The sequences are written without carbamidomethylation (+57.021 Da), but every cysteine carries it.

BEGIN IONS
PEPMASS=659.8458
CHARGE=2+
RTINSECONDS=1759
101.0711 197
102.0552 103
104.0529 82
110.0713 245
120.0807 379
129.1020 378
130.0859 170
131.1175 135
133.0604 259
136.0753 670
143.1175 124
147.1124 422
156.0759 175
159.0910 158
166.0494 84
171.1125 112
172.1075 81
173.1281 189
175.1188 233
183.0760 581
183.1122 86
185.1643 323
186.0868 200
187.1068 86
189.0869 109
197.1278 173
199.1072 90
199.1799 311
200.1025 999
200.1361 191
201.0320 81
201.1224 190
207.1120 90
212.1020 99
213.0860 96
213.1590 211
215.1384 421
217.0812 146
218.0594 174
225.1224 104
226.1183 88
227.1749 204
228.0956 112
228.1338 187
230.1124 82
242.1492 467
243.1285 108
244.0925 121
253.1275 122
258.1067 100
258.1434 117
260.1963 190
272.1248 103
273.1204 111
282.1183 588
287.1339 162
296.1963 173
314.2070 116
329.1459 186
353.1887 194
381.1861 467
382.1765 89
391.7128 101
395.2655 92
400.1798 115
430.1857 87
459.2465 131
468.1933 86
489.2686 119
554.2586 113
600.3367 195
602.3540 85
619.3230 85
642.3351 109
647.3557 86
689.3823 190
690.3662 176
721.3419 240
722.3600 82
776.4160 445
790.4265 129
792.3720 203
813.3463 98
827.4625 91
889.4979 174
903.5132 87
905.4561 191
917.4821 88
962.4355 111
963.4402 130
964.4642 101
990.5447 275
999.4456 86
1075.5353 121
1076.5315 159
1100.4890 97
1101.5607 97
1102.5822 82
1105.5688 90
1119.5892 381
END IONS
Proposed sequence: AQETLSSLNDLK - 99%
Theoretical neutral mass: 1317.6776 Da; Matched intensity: 27%; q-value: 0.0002; Observed mass: 1317.677 Da
Labelled peaks:
| m/z | ion |
|---|---|
| 147.1124 | y1 |
| 260.1963 | y2 |
| 489.2686 | y4 |
| 602.3540 | y5 |
| 689.3823 | y6 |
| 776.4160 | y7 |
| 889.4979 | y8 |
| 990.5447 | y9 |
| 1119.5892 | y10 |
| 200.1025 | b2 |
| 329.1459 | b3 |
| 129.1020 | y1-H2O |
| 130.0859 | y1-NH3 |
| 183.0760 | b2-NH3 |
| 172.1075 | a2 |
| 101.0711 | Imm-Q |
| 102.0552 | Imm-E |

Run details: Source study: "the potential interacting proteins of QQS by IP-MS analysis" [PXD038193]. Species: Arabidopsis thaliana. Proteolysis: trypsin. Measured on LTQ (HCD).